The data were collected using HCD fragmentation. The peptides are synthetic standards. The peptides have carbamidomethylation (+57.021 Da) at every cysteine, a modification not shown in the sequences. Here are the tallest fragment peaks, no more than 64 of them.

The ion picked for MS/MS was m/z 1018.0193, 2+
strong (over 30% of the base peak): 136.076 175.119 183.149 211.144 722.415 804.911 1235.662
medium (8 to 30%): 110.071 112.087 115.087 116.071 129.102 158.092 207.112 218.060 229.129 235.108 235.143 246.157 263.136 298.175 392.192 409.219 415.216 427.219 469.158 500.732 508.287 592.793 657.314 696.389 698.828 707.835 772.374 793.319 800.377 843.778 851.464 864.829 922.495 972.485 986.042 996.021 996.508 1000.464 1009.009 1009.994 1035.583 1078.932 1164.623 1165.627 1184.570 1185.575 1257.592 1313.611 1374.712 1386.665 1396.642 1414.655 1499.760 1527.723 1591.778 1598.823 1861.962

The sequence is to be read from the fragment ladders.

The 2+ precursor at m/z 1018.0193 corresponds to a neutral mass of 2034.024 Da.

y ions: C-terminus first, starting mass water plus a proton (19.018):
y1 175.119: +156.101 = R
y2 246.157: +71.038 = A
y3 409.219: +163.062 = Y
y4 508.287: +99.068 = V
y6 722.415: +214.128 = a gap that may be L/I + T (this step gives no order)
y7 851.464: +129.049 = E
y8 922.495: +71.031 = A
y9 1035.583: +113.088 = L/I
y10 1164.623: +129.040 = E
y11 1235.662: +71.039 = A
MH+ minus the last y ion: 799.37 = residues not identified by this step

The b ions, taken from the N-terminus, build up from a proton (1.007):
b2 211.144: +210.137 = a gap that may be L/I + P (this step gives no order)
b3 298.175: +87.031 = S
b4 427.219: +129.044 = E
b ion 800.377: +373.158 = residues not identified by this step
b ion 1000.464: +200.087 = a gap that may be A + E (this step gives no order)
b ion 1184.570: +184.106 = a gap that may be A + L/I (this step gives no order)
b ion 1313.611: +129.041 = E
b ion 1414.655: +101.044 = T
b ion 1527.723: +113.068 = L/I

Partial sequence: {210.137}SE{373.158}AELAETLVYAR. I and L are not distinguished.

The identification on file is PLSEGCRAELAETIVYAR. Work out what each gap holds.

PL weighs 210.137, for the gap of 210.137.
GC(cam)R weighs 373.153, for the gap of 373.158.
Peptide mass: 2034.020 Da (calculated).

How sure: 99%
Assigned peaks: 175.119 y1, 246.157 y2, 409.219 y3, 508.287 y4, 722.415 y6, 851.464 y7, 922.495 y8, 1035.583 y9, 1164.623 y10, 1235.662 y11, 696.389 y12++, 804.911 y14++, 211.144 b2, 298.175 b3, 427.219 b4, 800.377 b7, 1000.464 b9, 500.732 b9++, 1184.570 b11, 592.793 b11++, 1313.611 b12, 657.314 b12++, 1414.655 b13, 707.835 b13++, 1527.723 b14, 158.092 y1-NH3, 229.129 y2-NH3, 392.192 y3-NH3, 1374.712 y12-NH3, 1591.778 y14-NH3, 1396.642 b13-H2O, 698.828 b13-H2O++, 183.149 a2, 772.374 a7, 1386.665 a13, 1499.760 a14, 1009.009 parent-H2O++, 207.112 int(YA-CO), 218.060 int(GC), 235.108 int(YA), 415.216 int(LAET), 112.087 R-NH3 immonium, 136.076 Y immonium, 1165.627 y10 M+1, 1185.575 b11 M+1